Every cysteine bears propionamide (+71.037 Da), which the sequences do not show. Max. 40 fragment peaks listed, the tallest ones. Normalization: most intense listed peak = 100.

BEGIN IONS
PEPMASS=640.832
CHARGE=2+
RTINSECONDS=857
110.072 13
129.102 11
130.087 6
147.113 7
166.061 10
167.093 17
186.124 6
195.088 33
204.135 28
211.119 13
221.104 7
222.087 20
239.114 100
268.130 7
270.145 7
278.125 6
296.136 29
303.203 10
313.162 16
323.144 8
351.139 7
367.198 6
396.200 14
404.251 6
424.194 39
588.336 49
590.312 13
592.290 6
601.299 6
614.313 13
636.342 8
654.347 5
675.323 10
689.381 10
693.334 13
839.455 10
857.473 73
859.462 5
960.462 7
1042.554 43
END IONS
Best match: THGQPATPSTVGK
Match probability: 0.99
Formula: C54H89N17O19
Theoretical neutral mass: 1279.6521 Da
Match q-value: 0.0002
Neutral mass: 1279.649 Da
Stretches of unproven order: P5-A6, P8-S9
Marked peaks: 147.113 [y1 +K]; 204.135 [y2 +G]; 303.203 [y3 +V]; 404.251 [y4 +T]; 588.336 [y6 +PS]; 689.381 [y7 +T]; 857.473 [y9 +PA]; 1042.554 [y11 +GQ]; 590.312 [y12(2+) +H]; 239.114 [b2 +TH]; 296.136 [b3 +G]; 424.194 [b4 +Q]; 592.290 [b6 +PA]; 693.334 [b7 +T]; 129.102 [y1-18]; 130.087 [y1-17]; 186.124 [y2-18]; 839.455 [y9-18]; 221.104 [b2-18]; 278.125 [b3-18]; 675.323 [b7-18]; 960.462 [b10-18]; 211.119 [a2]; 396.200 [a4]; 167.093 [internal HG-28]; 195.088 [internal HG]; 270.145 [internal PAT]; 323.144 [internal HGQ]; 367.198 [internal PATP]; 110.072 [imm(H)]

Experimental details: Cleaved with trypsin. Instrument | Q Exactive.